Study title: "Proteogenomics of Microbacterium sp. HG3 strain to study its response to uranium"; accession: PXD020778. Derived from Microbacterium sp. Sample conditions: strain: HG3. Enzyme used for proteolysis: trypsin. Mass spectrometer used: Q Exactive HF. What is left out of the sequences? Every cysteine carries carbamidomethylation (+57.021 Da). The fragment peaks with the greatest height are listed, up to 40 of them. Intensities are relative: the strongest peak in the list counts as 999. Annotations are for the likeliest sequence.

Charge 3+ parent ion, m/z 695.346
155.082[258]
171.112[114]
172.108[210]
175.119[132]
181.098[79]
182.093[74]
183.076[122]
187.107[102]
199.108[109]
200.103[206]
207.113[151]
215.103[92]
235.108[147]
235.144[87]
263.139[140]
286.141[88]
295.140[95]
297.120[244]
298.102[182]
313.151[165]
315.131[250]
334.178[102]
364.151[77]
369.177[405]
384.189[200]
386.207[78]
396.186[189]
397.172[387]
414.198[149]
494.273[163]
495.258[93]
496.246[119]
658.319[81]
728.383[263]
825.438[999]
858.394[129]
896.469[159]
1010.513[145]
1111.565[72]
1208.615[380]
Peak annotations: y1 (175.119) | y4 (494.273) | y6 (728.383) | y7 (825.438) | y8 (896.469) | y9 (1010.513) | y10 (1111.565) | y11 (1208.615) | b2 (200.103) | b3 (315.131) | b4 (414.198) | b2-H2O (182.093) | b2-NH3 (183.076) | b3-H2O (297.120) | b3-NH3 (298.102) | b4-H2O (396.186) | b4-NH3 (397.172) | b5-H2O (495.258) | b5-NH3 (496.246) | b6-H2O (658.319) | b8-H2O (858.394) | a2 (172.108) | a4 (386.207) | internal-PT-CO (171.112) | internal-PT-H2O (181.098) | internal-DV-CO (187.107) | internal-PT (199.108) | internal-YA-CO (207.113) | internal-DV (215.103) | internal-YA (235.108) | internal-VY-CO (235.144) | internal-VY (263.139) | internal-ADV (286.141) | internal-PTN-H2O (295.140) | internal-PTN (313.151) | internal-VYA (334.178) | internal-YAE (364.151) | internal-PTNA (384.189)
Candidate sequences:
1. QADVVYAEPTNAPPHGYVR (high, 99%)
PTMs: none
Share of listed intensity explained: 91%
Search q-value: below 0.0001
Observed mass: 2083.016 Da
Order not shown by the fragments: Q1-A2, V5-E8, P14-H15, G16-V18